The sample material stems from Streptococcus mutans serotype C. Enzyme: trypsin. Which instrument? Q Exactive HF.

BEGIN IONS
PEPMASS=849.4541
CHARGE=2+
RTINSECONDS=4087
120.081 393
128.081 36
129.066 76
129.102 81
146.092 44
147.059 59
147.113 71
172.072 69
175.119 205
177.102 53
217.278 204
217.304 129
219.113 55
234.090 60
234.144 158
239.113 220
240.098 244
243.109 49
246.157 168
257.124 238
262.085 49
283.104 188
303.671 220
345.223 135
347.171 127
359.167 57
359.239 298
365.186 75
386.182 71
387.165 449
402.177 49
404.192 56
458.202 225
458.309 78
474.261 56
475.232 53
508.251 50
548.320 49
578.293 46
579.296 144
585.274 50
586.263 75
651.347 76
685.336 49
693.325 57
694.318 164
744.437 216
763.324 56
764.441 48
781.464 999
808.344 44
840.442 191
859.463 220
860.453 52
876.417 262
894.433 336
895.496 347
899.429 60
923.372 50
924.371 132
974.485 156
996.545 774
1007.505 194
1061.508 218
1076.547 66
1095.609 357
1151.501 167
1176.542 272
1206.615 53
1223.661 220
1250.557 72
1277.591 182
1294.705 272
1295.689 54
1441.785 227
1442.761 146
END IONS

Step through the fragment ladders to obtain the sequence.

A neutral mass of 1696.894 Da follows from the precursor at m/z 849.4541 with charge 2+.

Series: y; read from: C-terminus; start: water plus a proton (19.018):
y1 175.119: +156.101 = R
y3 359.239: +184.120 = possibly A + L/I
y4 474.261: +115.022 = D
y 781.464: +307.203 = unidentified residues
y 895.496: +114.032 = N
y 996.545: +101.049 = T
y 1095.609: +99.064 = V
y 1223.661: +128.052 = Q
y 1294.705: +71.044 = A
y 1441.785: +147.080 = F
Gap from the last y ion to MH+: 256.12 = tentatively Q + Q

The b series is read from the N-terminus and starts from a proton (1.007):
b2 257.124: +256.117 = tentatively Q + Q
b3 404.192: +147.068 = F
b4 475.232: +71.040 = A

Partial sequence: [256.117 Da]FAQVTN[307.203 Da]D[184.120 Da]R.

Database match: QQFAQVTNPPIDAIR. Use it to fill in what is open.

256.117 = QQ (calculated 256.117)
307.203 = PPI (calculated 307.190)
184.120 = AI (calculated 184.121)
Whole peptide: calculated 1696.890 Da, measured 1696.894.

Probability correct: 99%
Assignments: y7 at 781.46 | y9 at 996.55 | b3-17 at 387.17 | F immonium at 120.08 | y10 at 1095.61 | y8 at 895.50 | y3 at 359.24 | y12 at 1294.71 | b2-17 at 240.10 | b2 at 257.12 | y13 at 1441.79 | b4-17 at 458.20 | b2-18 at 239.11 | y11 at 1223.66 | y1 at 175.12 | p-18(2+) at 840.44 | QFA internal at 347.17 | b5-17 at 586.26 | b3-18 at 386.18 | b8-18 at 899.43 | b3 at 404.19 | y4 at 474.26 | FA internal at 219.11 | b4 at 475.23 | b11-18 at 1206.62 | b5-18 at 585.27 | y10(2+) at 548.32 | b6-17 at 685.34 | y7-17 at 764.44